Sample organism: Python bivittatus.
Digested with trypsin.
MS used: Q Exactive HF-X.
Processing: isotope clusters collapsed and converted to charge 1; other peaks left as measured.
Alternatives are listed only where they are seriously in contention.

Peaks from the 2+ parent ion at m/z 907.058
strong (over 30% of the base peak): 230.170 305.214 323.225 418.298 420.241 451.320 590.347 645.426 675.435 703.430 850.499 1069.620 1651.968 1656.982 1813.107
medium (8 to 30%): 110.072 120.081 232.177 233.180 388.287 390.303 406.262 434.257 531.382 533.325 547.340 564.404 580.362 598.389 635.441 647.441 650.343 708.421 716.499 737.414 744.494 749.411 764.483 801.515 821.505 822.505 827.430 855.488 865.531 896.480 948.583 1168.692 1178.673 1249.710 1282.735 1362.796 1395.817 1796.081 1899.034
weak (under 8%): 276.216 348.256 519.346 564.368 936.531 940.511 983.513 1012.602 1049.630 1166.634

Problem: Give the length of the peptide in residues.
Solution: A total of 11 residues.

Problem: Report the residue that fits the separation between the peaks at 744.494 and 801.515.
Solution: A difference of 57.021 is observed; it matches glycine (G), residue mass 57.021.

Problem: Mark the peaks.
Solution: 451.320 is y1 +K[TMTpro], 564.404 is y2 +L, 635.441 is y3 +A, 764.483 is y4 +E, 865.531 is y5 +T, 1012.602 is y6 +F, 1069.620 is y7 +G, 1168.692 is y8 +V, 1282.735 is y9 +N, 1395.817 is y10 +L, 418.298 is b1 +[TMTpro]-L, 531.382 is b2 +L, 645.426 is b3 +N, 744.494 is b4 +V, 801.515 is b5 +G, 948.583 is b6 +F, 1049.630 is b7 +T, 1178.673 is b8 +E, 1249.710 is b9 +A, 1362.796 is b10 +L, 390.303 is a1, 716.499 is a4, 1813.107 is parent, 120.081 is imm. F, 305.214 is tag ion

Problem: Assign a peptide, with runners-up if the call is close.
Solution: [TMTpro]-LLNVGFTEALK[TMTpro]
Chance of being right: 99%